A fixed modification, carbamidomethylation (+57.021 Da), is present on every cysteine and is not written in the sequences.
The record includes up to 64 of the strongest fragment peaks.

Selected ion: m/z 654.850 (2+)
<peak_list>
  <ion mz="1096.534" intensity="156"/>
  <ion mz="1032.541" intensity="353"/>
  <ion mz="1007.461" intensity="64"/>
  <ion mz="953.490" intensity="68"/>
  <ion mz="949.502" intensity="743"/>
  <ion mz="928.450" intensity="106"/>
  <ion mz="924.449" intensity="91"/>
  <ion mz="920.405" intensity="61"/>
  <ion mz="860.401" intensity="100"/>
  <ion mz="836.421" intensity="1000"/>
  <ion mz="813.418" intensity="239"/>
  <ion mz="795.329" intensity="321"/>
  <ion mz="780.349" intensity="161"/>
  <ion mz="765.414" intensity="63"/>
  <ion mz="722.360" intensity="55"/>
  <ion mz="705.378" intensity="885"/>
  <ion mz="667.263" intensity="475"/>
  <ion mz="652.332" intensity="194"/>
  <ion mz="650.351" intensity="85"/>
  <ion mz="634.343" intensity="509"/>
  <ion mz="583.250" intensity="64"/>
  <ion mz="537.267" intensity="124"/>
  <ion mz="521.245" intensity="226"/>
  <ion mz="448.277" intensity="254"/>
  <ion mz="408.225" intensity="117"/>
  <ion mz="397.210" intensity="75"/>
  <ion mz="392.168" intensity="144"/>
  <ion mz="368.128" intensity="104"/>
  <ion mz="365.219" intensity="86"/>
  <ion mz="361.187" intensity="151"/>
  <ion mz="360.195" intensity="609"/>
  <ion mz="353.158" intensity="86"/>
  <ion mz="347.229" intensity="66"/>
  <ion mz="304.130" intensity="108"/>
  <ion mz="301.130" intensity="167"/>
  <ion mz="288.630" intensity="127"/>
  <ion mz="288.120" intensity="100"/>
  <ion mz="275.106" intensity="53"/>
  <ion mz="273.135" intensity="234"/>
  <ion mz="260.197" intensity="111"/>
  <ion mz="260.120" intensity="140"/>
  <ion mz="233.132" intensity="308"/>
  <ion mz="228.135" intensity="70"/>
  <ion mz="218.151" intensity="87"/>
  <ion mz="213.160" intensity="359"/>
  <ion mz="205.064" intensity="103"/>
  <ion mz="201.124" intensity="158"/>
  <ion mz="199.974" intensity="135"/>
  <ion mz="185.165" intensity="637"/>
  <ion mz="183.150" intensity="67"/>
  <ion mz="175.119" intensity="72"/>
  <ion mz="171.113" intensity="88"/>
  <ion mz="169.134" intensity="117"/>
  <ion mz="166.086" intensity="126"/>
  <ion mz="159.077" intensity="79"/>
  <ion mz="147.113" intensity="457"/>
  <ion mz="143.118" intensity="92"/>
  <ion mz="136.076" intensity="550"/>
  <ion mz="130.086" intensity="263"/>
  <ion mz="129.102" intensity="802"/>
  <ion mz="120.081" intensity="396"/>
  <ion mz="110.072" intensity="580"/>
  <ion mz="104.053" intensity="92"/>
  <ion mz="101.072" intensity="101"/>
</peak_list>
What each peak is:
147.113	y1 +K
260.197	y2 +I
347.229	y3 +S
448.277	y4 +T
634.343	y6 +GE
705.378	y7 +A
836.421	y8 +M
949.502	y9 +L
1096.534	y10 +M(ox)
213.160	b2 +LV
360.195	b3 +M(ox)
129.102	y1-18
130.086	y1-17
1032.541	y10-64
185.165	a2
201.124	SI internal
288.120	GET internal
392.168	M(ox)LM internal
104.053	immonium M
Interpretation: LVM(ox)LMAGETSIK [very low] or IVM(ox)LMAGETSIK [very low] or IVM(ox)IMAGETSIK [very low]
Measured neutral mass: 1307.685 Da
Probable second peptide in the scan: M(ox)GYQYIENFK [z=2] - b2 205.064, b3 368.128, y3 408.225, y4 537.267, y5 650.351, y6 813.418

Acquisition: Recorded for this sample: organism: Treponema phagedenis; material: cell pellet. The digest was prepared with trypsin. Measured on Q Exactive.